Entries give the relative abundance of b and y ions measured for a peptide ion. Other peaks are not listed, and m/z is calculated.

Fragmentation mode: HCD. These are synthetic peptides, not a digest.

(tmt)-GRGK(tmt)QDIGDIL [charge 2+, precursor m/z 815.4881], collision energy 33
443.293	2 = b2;
493.319	3 = b5++;
550.832	62 = b6++;
607.375	5 = b7++;
635.885	3 = b8++;
672.396	2 = y10++;
693.399	100 = b9++;
749.941	12 = b10++

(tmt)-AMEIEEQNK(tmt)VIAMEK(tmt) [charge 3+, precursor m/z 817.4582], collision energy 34
301.207	51 = b1;
376.276	100 = y1;
432.248	30 = b2;
505.318	30 = y2;
561.290	74 = b3;
636.359	34 = y3;
638.907	11 = y7++;
674.374	32 = b4;
695.928	11 = y8++;
707.396	76 = y4;
759.958	16 = y9++;
766.413	68 = b9++;
803.417	41 = b5;
815.947	49 = b10++;
820.480	64 = y5;
824.479	14 = y10++;
872.489	30 = b11++;
889.000	10 = y11++;
908.008	25 = b12++;
919.548	38 = y6;
932.460	37 = b6;
945.542	10 = y12++;
973.528	7 = b13++;
1010.063	7 = y13++;
1038.049	9 = b14++;
1060.518	22 = b7;
1075.584	12 = y14++;
1174.561	20 = b8

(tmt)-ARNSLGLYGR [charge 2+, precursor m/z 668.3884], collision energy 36
175.119	100 = y1;
232.140	14 = y2;
301.207	9 = b1;
395.204	11 = y3;
414.748	17 = b6++;
457.308	42 = b2;
471.290	29 = b7++;
508.288	6 = y4;
518.288	8 = y9++;
552.822	23 = b8++;
565.309	15 = y5;
581.333	25 = b9++;
678.393	9 = y6;
765.425	16 = y7;
828.489	15 = b6;
879.468	36 = y8;
941.573	21 = b7;
1104.636	13 = b8;
1161.658	75 = b9

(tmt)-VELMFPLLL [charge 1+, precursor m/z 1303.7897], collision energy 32
245.186	3 = y2;
329.239	14 = b1;
455.323	6 = y4;
458.281	35 = b2;
571.365	53 = b3;
602.391	3 = y5;
702.406	100 = b4;
849.474	65 = b5;
946.527	7 = b6;
1059.611	16 = b7;
1172.695	8 = b8

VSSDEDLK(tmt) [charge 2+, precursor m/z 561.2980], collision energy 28
187.108	25 = b2;
376.276	100 = y1;
389.167	11 = b4;
468.248	12 = y6++;
489.360	52 = y2;
511.764	21 = y7++;
604.387	62 = y3;
733.429	24 = y4;
746.320	6 = b7;
848.456	21 = y5;
935.488	24 = y6;
1022.520	10 = y7

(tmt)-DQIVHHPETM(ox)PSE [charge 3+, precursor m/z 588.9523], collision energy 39
148.060	28 = y1;
235.092	45 = y2;
332.145	71 = y3;
345.197	19 = b1;
411.737	34 = b5++;
473.256	51 = b2;
480.267	100 = b6++;
528.793	12 = b7++;
586.340	63 = b3;
593.314	41 = b8++;
643.838	17 = b9++;
685.408	88 = b4;
717.356	8 = b10++;
822.467	99 = b5;
959.526	24 = b6